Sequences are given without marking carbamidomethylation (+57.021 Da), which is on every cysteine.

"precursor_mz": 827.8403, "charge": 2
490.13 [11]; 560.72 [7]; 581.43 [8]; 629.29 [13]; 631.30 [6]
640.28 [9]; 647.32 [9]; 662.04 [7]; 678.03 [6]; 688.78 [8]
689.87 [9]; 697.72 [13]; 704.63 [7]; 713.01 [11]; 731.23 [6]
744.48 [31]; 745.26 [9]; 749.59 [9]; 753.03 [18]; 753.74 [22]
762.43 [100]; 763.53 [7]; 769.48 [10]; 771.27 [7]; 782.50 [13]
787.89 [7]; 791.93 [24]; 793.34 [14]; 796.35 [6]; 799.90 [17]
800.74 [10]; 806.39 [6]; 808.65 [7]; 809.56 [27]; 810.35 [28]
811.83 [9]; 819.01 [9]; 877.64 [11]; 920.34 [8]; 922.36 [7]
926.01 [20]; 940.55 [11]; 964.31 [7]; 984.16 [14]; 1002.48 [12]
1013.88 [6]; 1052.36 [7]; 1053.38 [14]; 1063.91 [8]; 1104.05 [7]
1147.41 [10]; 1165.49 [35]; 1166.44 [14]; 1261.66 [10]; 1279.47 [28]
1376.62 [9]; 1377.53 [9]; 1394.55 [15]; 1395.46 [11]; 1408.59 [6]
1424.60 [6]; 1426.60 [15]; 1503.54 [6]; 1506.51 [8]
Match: EVDEEEDRYNDEL, probability 0.99
PTMs: none | Calculated mass: 1653.6642 Da | Precursor mass error: +1.1 ppm | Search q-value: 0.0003 | From protein: Endoplasmin homolog (KP509_32G055000, A0A8T2QTH4) | Location: 811-823 | Organism: Ceratopteris richardii | Observed mass: 1653.666 Da | Order taken from the database: E1-V2, D3-E5
Assignments:
m/z 490.13: y(4)+
m/z 640.28: b(10)++
m/z 731.23: b(6)+
m/z 762.43: b(12)++
m/z 809.56: y(6)+
m/z 819.01: prec-H2O++
m/z 1002.48: b(8)+
m/z 1053.38: y(8)+
m/z 1147.41: b(9)-H2O+
m/z 1165.49: b(9)+
m/z 1166.44: b(9)+ iso1
m/z 1261.66: b(10)-H2O+
m/z 1279.47: b(10)+
m/z 1376.62: b(11)-H2O+
m/z 1394.55: b(11)+
m/z 1395.46: b(11)+ iso1
m/z 1408.59: y(11)-H2O+
m/z 1426.60: y(11)+
m/z 1506.51: b(12)-NH3+

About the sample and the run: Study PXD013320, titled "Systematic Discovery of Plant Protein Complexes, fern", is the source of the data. Taxon: Ceratopteris richardii. Recorded for this sample: run type: fraction series; material: frond extract; extract: native extract, size exclusion chromatography. Enzyme: trypsin. Measured on Orbitrap Fusion. Low-resolution MS/MS; allow 0.5 m/z on fragment masses.